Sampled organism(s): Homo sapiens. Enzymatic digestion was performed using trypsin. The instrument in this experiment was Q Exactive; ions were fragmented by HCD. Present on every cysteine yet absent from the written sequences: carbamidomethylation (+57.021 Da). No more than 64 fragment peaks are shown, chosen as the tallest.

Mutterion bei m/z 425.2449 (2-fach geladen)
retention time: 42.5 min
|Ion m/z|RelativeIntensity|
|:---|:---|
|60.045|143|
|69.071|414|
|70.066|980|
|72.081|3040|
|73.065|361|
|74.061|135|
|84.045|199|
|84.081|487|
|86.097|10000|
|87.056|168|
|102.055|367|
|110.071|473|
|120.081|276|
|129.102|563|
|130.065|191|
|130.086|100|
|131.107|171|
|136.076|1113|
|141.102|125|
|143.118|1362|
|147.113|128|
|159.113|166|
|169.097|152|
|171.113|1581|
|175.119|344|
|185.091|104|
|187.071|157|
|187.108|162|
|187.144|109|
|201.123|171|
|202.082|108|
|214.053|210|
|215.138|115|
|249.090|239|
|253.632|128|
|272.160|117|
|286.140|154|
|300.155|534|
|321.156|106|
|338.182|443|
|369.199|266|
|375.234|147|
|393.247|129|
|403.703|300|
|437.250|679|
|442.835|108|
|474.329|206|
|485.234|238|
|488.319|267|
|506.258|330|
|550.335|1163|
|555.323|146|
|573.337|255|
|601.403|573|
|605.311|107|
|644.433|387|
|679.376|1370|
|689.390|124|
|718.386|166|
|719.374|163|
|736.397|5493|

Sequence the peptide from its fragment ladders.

Neutral precursor mass: 848.475 Da, from m/z 425.2449 at charge 2+.

y-ion ladder, read starting at the C-terminus, from H2O plus a proton (19.018):
y2 338.182: +319.164 = perhaps R + Y (order unknown)
y3 437.250: +99.068 = V
y4 550.335: +113.085 = L/I
y5 679.376: +129.041 = E
y6 736.397: +57.021 = G
Intact peptide (MH+) less the final y ion: 113.09 = L/I

Series: b; read from: N-terminus; start: a proton (1.007):
b2 171.113: +170.106 = perhaps A + V, or G + L/I (order unknown)
b3 300.155: +129.042 = E

Partial sequence: LGELV[gap 319.164]. Read L as L or I.

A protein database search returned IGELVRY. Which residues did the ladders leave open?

Gap 319.164 -> RY (319.164)
Peptide mass: 848.476 Da (calculated).

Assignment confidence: confident
Peak labels:
338.18 y2
437.25 y3
550.34 y4
679.38 y5
736.40 y6
171.11 b2
300.16 b3
321.16 y2-NH3
718.39 y6-H2O
719.37 y6-NH3
143.12 a2
272.16 a3
187.07 internal-GE
72.08 V immonium
84.05 E-H2O immonium
86.10 L/I immonium
102.06 E immonium
136.08 Y immonium